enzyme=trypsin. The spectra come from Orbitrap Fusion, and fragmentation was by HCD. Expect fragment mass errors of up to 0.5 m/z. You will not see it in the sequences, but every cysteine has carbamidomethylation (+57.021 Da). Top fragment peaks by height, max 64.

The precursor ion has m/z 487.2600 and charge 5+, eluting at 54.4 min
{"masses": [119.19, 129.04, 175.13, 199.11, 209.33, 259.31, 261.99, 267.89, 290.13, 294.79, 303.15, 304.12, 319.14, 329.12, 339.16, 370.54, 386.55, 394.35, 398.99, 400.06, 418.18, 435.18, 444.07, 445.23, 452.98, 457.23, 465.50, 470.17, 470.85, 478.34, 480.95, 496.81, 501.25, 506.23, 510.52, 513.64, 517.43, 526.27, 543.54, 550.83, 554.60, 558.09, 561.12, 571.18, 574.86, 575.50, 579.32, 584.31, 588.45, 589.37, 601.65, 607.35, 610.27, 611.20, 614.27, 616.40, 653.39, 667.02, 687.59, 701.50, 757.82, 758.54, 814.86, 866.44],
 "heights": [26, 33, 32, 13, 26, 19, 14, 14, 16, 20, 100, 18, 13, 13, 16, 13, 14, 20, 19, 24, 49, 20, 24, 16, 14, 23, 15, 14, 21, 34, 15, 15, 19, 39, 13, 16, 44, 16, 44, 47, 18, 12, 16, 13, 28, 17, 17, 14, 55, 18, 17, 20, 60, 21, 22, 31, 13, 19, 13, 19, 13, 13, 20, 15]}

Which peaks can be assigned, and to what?
ion	m/z
y1+	175.13
b2+	261.99
y2+	303.15
y3+	418.18
b4+	470.17
b9++	510.52
y4+	517.43
y15+++	543.54
y10++	550.83
b10++	574.86
y5+	588.45
y5+ iso1	589.37
b5+ or y11++	607.35
b11++	610.27
b12++	667.02
y6+	701.50
y15++	814.86
b16++	866.44

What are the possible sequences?
1. TCHAHPTLTEAIKEAALAVDKR [confident]

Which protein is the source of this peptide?
Dihydrolipoyl dehydrogenase (KEC54_09445, A0AAX3WJM0), residues 442 to 463 (other genes whose proteins hold it: 3).

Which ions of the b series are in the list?
b2, b4, b9, b10, b11, b12 and b16.

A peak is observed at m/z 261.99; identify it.
At m/z 261.99 the ion is b2+, which denotes the first 2 residues (TC), charge 1+.

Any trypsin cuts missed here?
n = 2; after K13 and K21.